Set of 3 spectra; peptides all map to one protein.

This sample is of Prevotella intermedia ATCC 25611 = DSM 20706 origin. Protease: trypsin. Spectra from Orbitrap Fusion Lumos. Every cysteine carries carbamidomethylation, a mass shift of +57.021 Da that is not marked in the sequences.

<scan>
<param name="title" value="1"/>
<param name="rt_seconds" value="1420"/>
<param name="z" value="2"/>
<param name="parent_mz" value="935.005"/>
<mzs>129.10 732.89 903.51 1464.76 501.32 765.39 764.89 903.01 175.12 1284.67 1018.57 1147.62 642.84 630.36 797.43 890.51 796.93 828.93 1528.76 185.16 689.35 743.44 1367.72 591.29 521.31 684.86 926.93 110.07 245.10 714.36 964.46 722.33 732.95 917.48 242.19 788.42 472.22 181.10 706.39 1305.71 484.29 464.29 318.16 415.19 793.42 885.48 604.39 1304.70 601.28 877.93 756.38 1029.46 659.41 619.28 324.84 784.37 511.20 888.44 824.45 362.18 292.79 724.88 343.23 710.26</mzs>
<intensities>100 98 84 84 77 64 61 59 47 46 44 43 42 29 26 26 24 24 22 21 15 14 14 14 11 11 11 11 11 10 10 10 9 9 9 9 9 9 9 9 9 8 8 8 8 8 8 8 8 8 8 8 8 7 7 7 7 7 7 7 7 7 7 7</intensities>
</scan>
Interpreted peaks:
175.12 y1 +R
501.32 y4 +PTK
630.36 y5 +E
743.44 y6 +I
890.51 y7 +F
1018.57 y8 +Q
1147.62 y9 +E
1284.67 y10 +H
642.84 y10^2
1528.76 y12 +PM[Oxidation]
764.89 y12^2
828.93 y13^2 +K
885.48 y14^2 +L
484.29 y4-NH3
1367.72 y11-CH4SO
1464.76 y12-CH4SO
732.89 y12-CH4SO^2
796.93 y13-CH4SO^2
1304.70 b11-CH4SO
724.88 b12-NH3^2
185.16 a2
903.01 precursor-CH4SO^2
511.20 internal-PM[Oxidation]HE
110.07 Imm-H
765.39 y12^2 13C
797.43 y13-CH4SO^2 13C
903.51 precursor-CH4SO^2 13C
1305.71 b11-CH4SO 13C
ID: VLKPM[Oxidation]HEQFIEPTKR
Confidence: 99%
Runners-up: none in contention

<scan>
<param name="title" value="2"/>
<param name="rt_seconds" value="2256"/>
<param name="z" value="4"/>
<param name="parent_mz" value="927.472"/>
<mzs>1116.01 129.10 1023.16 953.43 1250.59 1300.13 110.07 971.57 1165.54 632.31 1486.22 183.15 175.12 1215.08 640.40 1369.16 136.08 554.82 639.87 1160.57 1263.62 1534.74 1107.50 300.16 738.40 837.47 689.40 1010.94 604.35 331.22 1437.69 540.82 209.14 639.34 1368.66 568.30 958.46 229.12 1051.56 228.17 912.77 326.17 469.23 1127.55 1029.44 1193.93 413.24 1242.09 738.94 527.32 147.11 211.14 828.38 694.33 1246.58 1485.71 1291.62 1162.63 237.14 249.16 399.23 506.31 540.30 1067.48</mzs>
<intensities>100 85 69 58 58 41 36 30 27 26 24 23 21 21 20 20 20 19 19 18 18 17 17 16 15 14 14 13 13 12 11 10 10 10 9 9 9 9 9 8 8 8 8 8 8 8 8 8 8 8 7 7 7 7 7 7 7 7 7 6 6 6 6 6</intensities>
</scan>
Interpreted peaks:
175.12 y1 +R
331.22 y2 +R
1263.62 y10
632.31 y10^2
828.38 y13^2 +YND
953.43 y15^2 +SY
1010.94 y16^2 +D
1067.48 y17^2 +L
1116.01 y18^2 +P
1165.54 y19^2 +V
1215.08 y20^2 +V
1250.59 y21^2 +A
1300.13 y22^2 +V
1368.66 y23^2 +H
912.77 y23^3
958.46 y24^3 +H
1485.71 y25^2 +P
1023.16 y26^3 +P
1127.55 y29^3 +EAL
1160.57 y30^3 +V
228.17 b2 +KV
527.32 b5 +VEA
640.40 b6 +L
971.57 b9 +PPH
554.82 b10^2 +H
604.35 b11^2 +V
639.87 b12^2 +A
689.40 b13^2 +V
738.94 b14^2 +V
1246.58 y10-NH3
1107.50 y18-NH3^2
1242.09 y21-NH3^2
1291.62 y22-NH3^2
211.14 b2-NH3
209.14 internal-HV-CO
229.12 internal-VE
237.14 internal-HV
300.16 internal-VEA
326.17 internal-PLD
399.23 internal-VVEA
413.24 internal-VEAL
469.23 internal-PPHH
568.30 internal-PPHHV
639.34 internal-PPHHVA
110.07 Imm-H
136.08 Imm-Y
1369.16 y23^2 13C
1486.22 y25^2 13C
ID: KVVEALPPHHVAVVPLDSYYNDTTELTEEERR
Confidence: 99%
Runners-up: none in contention

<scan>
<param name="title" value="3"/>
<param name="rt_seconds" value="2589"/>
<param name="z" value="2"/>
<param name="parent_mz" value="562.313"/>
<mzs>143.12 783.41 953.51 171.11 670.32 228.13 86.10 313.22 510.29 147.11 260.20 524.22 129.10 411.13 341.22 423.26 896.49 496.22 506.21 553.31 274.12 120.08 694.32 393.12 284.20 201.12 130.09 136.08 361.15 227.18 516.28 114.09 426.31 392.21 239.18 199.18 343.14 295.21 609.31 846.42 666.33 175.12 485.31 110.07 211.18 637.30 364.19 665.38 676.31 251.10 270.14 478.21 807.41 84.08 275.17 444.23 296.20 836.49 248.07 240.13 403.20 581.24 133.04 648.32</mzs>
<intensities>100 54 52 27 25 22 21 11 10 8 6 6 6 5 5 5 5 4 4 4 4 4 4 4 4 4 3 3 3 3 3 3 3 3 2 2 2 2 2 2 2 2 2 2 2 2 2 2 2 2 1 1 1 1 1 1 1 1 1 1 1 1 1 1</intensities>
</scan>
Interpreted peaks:
147.11 y1 +K
260.20 y2 +I
423.26 y3 +Y
510.29 y4 +S
670.32 y5 +C
783.41 y6 +L
392.21 y6^2
896.49 y7 +I
953.51 y8 +G
171.11 b2 +GI
228.13 b3 +G
341.22 b4 +I
129.10 y1-H2O
130.09 y1-NH3
846.42 b8-H2O
143.12 a2
313.22 a4
553.31 precursor-H2O^2
199.18 internal-IL-CO
227.18 internal-IL
248.07 internal-CS
251.10 internal-SY
274.12 internal-LC
284.20 internal-IGI
343.14 internal-LCS-H2O
361.15 internal-LCS
364.19 internal-SYI
393.12 internal-CSY-H2O
411.13 internal-CSY
444.23 internal-GILC
524.22 internal-LCSY
84.08 Imm-K-NH3
86.10 Imm-L/I
133.04 Imm-C(cam)
136.08 Imm-Y
ID: GIGILCSYIK
Confidence: 99%
Runners-up: none in contention

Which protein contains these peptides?
Uridine kinase (udk, A0A2G9IEV2).

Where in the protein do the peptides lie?
KVVEALPPHHVAVVPLDSYYNDTTELTEEERR (24-55), VLKPMHEQFIEPTKR (164-178), GIGILCSYIK (193-202).

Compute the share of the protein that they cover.
covered=57; length=210 residues; coverage=27%